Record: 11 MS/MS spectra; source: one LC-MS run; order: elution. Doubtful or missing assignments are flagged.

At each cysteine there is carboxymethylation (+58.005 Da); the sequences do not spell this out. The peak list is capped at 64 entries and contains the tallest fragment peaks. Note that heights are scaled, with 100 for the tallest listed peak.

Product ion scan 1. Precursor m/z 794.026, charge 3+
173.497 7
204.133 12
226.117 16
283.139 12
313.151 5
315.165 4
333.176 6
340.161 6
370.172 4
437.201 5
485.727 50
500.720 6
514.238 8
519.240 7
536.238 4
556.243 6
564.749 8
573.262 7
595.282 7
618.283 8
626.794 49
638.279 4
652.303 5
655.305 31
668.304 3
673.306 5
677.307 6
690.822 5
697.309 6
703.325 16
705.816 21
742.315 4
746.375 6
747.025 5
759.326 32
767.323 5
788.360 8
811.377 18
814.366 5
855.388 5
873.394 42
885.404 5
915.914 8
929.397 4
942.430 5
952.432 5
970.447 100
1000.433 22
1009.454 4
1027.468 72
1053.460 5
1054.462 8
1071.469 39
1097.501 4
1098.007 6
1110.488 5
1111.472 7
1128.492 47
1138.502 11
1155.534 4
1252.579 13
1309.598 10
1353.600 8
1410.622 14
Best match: GESGNKGEP[Oxidation]GAAGPQGPP[Oxidation]GPSGEEGK 75%
Measured neutral mass: 2379.056 Da
Annotated peaks:
204.133 → y2
226.117 → PQ internal
283.139 → GPQ internal
313.151 → P[Oxidation]GAA internal
315.165 → y3-H2O
333.176 → y3
340.161 → GPQG internal
370.172 → P[Oxidation]GAAG internal
437.201 → y9++
485.727 → y10++
500.720 → b11++
514.238 → y11++
519.240 → y5
536.238 → b12++
564.749 → b13++
573.262 → b6
618.283 → y13-NH3++
626.794 → y13++
655.305 → y14++
668.304 → b15-H2O++
677.307 → b15++
690.822 → y15++
697.309 → b16-NH3++
703.325 → y7
705.816 → b16++
759.326 → b8
811.377 → y18++
855.388 → y9-H2O
873.394 → y9
929.397 → b10
952.432 → y10-H2O
970.447 → y10
1000.433 → b11
1009.454 → y11-H2O
1027.468 → y11
1053.460 → b12-H2O
1071.469 → b12
1097.501 → y24++
1098.007 → y24++ isotope
1110.488 → b13-H2O
1111.472 → b13-NH3
1128.492 → b13
1138.502 → y12-NH3
1155.534 → y12
1252.579 → y13
1309.598 → y14
1353.600 → b15
1410.622 → b16

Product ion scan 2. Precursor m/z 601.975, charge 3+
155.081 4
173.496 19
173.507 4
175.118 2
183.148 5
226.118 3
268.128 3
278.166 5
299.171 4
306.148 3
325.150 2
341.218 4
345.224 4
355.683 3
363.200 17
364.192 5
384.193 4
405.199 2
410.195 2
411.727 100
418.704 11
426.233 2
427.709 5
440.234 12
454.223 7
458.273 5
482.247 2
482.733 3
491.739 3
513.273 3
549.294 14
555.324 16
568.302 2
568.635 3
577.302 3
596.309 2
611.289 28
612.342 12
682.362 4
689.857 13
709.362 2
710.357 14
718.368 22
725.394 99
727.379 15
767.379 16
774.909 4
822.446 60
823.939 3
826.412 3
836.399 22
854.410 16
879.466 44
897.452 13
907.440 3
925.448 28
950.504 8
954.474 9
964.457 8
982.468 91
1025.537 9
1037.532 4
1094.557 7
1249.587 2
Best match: RGPNGEVGSAGPP[Oxidation]GPP[Oxidation]GLR 90%
Bond coverage: 13 of 18 | Measured neutral mass: 1802.903 Da
Annotated peaks:
155.081 → GP internal
175.118 → y1
226.118 → AGP internal
268.128 → GPP[Oxidation] internal
278.166 → y5++
306.148 → b6++
325.150 → GPP[Oxidation]G internal
345.224 → y3
355.683 → b7++
363.200 → y7++
384.193 → b8++
411.727 → y8++
418.704 → b9-H2O++
427.709 → b9++
440.234 → y9++
454.223 → b10-H2O++
458.273 → y4
482.247 → b5
482.733 → b11-H2O++
491.739 → b11++
555.324 → y5
611.289 → b6
612.342 → y6
682.362 → a7
710.357 → b7
725.394 → y7
767.379 → b8
822.446 → y8
826.412 → a9
836.399 → b9-H2O
854.410 → b9
879.466 → y9
897.452 → a10
907.440 → b10-H2O
925.448 → b10
950.504 → y10
954.474 → a11
964.457 → b11-H2O
982.468 → b11
1037.532 → y11
1094.557 → y12
1249.587 → b14

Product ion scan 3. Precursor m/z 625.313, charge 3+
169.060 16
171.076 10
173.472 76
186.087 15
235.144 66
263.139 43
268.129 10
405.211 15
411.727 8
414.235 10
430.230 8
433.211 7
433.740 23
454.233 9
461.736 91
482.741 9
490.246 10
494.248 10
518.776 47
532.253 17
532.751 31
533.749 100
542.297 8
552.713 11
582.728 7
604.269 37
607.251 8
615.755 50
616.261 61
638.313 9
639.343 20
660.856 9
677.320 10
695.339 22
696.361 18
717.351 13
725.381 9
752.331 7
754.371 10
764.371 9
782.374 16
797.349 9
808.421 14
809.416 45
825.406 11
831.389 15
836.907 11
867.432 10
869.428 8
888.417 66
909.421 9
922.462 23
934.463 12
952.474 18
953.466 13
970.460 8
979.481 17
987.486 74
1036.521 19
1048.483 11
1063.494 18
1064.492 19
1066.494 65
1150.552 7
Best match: IGP[Oxidation]P[Oxidation]GPSGISGP[Oxidation]P[Oxidation]GPP[Oxidation]GPAGK 50%; else IGPP[Oxidation]GP[Oxidation]SGISGP[Oxidation]P[Oxidation]GPP[Oxidation]GPAGK 15%
Measured neutral mass: 1872.917 Da
Annotated peaks (best match):
263.139 → y6-NH3++
268.129 → P[Oxidation]GP internal
405.211 → y9++
454.233 → b5
461.736 → y10++
490.246 → y11++
542.297 → y6
638.313 → b7
639.343 → y7
677.320 → b8-H2O
695.339 → b8
696.361 → y8
808.421 → b9
809.416 → y9
922.462 → y10
934.463 → b11-H2O
952.474 → b11
979.481 → y11

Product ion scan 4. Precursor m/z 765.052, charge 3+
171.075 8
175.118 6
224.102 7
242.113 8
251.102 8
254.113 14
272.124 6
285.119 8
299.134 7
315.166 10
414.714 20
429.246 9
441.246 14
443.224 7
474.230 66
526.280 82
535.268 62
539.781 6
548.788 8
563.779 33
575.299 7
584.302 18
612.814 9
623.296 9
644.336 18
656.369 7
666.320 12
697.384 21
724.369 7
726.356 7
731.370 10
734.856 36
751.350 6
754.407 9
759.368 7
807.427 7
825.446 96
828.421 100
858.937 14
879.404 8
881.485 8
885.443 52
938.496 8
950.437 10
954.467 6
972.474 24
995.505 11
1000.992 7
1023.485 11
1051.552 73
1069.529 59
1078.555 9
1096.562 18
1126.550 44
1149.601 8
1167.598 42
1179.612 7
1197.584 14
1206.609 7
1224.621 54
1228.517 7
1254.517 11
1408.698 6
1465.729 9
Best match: unassigned
Measured neutral mass: 2292.134 Da

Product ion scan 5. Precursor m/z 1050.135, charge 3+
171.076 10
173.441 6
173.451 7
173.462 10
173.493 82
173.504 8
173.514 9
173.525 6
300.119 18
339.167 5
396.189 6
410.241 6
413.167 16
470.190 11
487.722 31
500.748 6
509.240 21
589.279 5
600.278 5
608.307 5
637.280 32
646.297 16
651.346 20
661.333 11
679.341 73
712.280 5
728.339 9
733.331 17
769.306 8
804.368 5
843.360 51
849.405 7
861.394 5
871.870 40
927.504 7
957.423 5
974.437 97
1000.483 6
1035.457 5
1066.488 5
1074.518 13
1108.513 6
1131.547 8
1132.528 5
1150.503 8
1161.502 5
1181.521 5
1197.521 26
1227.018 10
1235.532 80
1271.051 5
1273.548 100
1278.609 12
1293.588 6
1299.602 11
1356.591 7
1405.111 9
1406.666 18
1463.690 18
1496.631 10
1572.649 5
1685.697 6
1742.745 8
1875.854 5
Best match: not identified
Measured neutral mass: 3147.383 Da

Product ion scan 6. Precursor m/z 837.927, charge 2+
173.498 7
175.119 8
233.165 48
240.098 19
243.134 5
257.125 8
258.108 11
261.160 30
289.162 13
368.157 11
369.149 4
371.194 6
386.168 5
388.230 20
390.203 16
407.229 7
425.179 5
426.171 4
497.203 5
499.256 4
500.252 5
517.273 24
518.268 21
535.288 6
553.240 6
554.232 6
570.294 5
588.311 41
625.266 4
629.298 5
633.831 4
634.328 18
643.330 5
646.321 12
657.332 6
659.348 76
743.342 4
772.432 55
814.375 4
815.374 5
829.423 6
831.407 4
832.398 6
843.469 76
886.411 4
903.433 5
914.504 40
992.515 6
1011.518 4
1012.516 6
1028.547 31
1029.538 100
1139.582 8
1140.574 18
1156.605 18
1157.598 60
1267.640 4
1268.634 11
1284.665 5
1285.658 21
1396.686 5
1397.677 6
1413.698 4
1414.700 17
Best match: FLEQQN[Deamidated]AALAAEVNR 98%
Bond coverage: 13 of 14 | Measured neutral mass: 1673.839 Da
Annotated peaks:
175.119 → y1
233.165 → a2
240.098 → EQ-H2O internal
243.134 → LE internal
257.125 → QQ internal
258.108 → EQ internal
261.160 → b2
289.162 → y2
368.157 → EQQ-H2O internal
371.194 → LEQ internal
386.168 → EQQ internal
388.230 → y3
390.203 → b3
500.252 → b4-H2O
517.273 → y4
518.268 → b4
588.311 → y5
629.298 → b5-NH3
634.328 → y12-H2O++
643.330 → y12++
646.321 → b5
659.348 → y6
743.342 → b6-H2O
772.432 → y7
814.375 → b7-H2O
829.423 → p-NH3++
843.469 → y8
914.504 → y9
1011.518 → y10-H2O
1012.516 → y10-NH3
1029.538 → y10
1139.582 → y11-H2O
1140.574 → b11-H2O
1157.598 → y11
1267.640 → y12-H2O
1268.634 → y12-NH3
1285.658 → y12
1396.686 → y13-H2O
1397.677 → y13-NH3
1414.700 → y13

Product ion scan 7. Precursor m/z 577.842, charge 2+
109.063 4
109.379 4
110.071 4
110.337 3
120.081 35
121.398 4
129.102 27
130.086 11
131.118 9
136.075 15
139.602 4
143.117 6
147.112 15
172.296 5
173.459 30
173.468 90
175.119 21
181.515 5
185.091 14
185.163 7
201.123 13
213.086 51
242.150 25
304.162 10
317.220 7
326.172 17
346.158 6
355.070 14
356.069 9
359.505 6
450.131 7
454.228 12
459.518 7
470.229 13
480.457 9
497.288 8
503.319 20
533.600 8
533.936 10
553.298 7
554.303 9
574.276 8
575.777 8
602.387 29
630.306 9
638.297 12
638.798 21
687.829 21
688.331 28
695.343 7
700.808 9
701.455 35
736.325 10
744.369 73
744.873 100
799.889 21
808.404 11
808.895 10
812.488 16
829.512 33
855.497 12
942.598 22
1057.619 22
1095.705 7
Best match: PDIQVVSVGIK 99%
Bond coverage: 8 of 10 | Measured neutral mass: 1153.669 Da | Termini: one end was not made by the enzyme
Annotated peaks:
129.102 → y1-H2O
130.086 → y1-NH3
147.112 → y1
185.091 → a2
213.086 → b2
317.220 → y3
326.172 → b3
454.228 → b4
503.319 → y5
553.298 → b5
602.387 → y6
701.455 → y7
812.488 → y8-NH3
829.512 → y8
942.598 → y9
1057.619 → y10

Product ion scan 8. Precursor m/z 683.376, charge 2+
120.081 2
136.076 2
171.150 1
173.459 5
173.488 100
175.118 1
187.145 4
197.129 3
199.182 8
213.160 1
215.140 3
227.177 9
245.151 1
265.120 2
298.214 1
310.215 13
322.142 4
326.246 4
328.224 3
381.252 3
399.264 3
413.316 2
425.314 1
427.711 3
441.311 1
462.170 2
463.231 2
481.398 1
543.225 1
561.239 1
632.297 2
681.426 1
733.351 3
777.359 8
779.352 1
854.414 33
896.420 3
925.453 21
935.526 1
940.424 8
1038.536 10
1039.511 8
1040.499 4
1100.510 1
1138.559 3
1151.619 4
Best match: LTLLAP[Oxidation]M[Oxidation]NSVFK 25%
Measured neutral mass: 1364.737 Da
Annotated peaks:
120.081 → immonium F
187.145 → a2
197.129 → b2-H2O
215.140 → b2
298.214 → LLA internal
310.215 → b3-H2O
328.224 → b3
399.264 → TLLA internal
413.316 → a4
427.711 → y7++
441.311 → b4
462.170 → P[Oxidation]M[Oxidation]NS internal
463.231 → y8++
561.239 → P[Oxidation]M[Oxidation]NSV internal
854.414 → y7
925.453 → y8
1038.536 → y9
1151.619 → y10

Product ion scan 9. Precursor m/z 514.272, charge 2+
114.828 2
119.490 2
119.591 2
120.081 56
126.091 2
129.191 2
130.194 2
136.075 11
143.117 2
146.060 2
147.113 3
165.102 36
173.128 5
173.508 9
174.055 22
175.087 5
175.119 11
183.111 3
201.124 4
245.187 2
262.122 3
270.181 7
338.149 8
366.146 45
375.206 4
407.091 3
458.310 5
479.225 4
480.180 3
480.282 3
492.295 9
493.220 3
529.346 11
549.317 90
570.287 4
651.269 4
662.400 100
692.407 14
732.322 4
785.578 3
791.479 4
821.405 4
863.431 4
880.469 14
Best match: FW[Dioxidation]IGGFIR 90%
Bond coverage: 5 of 7 | Measured neutral mass: 1026.529 Da
Annotated peaks:
120.081 → immonium F
175.119 → y1
338.149 → a2
366.146 → b2
375.206 → IGGF internal
479.225 → b3
492.295 → y4
549.317 → y5
662.400 → y6
880.469 → y7

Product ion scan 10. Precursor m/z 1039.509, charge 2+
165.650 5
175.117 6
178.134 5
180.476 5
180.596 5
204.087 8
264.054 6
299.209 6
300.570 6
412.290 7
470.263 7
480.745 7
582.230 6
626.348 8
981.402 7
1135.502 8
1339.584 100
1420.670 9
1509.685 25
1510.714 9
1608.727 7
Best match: EVALGVGIPEDSIFTM[Dioxidation]PDR 35%
Measured neutral mass: 2077.003 Da
Annotated peaks:
175.117 → y1
470.263 → b5
626.348 → b7
1339.584 → y11
1509.685 → y13
1608.727 → y14

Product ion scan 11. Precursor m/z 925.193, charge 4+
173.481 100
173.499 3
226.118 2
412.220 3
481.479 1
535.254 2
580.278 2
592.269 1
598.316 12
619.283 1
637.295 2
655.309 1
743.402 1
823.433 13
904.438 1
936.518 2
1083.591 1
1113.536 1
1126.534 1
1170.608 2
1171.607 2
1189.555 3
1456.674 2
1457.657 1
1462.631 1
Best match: not identified
Measured neutral mass: 3696.743 Da

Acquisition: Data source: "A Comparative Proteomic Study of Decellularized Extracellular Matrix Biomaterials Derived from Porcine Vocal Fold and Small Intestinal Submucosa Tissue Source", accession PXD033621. The sample was sourced from Sus scrofa. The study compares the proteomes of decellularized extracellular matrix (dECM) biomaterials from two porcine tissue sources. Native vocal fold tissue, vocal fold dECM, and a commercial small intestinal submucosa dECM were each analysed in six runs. Experimental condition: material: small intestinal submucosa; treatment: decellularized (commercial). Digestion enzyme: trypsin. Note that the instrument was Orbitrap Fusion.